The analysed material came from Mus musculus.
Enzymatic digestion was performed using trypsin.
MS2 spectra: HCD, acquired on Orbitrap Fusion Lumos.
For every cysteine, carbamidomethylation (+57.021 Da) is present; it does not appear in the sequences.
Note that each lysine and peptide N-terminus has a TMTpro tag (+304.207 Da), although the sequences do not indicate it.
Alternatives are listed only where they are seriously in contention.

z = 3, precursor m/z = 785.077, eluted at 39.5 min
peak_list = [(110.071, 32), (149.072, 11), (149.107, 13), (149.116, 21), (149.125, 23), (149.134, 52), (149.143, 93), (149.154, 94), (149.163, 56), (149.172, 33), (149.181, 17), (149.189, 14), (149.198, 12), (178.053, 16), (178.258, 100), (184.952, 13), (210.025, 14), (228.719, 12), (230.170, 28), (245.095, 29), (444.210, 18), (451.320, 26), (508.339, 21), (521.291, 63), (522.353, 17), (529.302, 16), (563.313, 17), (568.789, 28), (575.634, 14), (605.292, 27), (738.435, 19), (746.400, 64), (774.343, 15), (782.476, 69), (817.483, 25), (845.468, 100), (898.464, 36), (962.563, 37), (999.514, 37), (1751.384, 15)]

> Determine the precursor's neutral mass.
2352.209 Da, i.e. (m/z − 1.00728) × 3.

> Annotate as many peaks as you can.
451.320 → y1 +K
508.339 → y2 +G
738.435 → y4 +TE
898.464 → y5 +C
999.514 → y6 +T
568.789 → y7++ +H
521.291 → b2 +SE
746.400 → b4 +PQ
845.468 → b5 +V
110.071 → imm(H)

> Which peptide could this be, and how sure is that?
SEPQVPFQHTCTEGK
Assignment confidence: high, 99%

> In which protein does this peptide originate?
Titin (Ttn, A2ASS6), residues 3952 to 3966.

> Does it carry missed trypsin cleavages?
None were missed.

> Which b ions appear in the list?
b2, b4 and b5.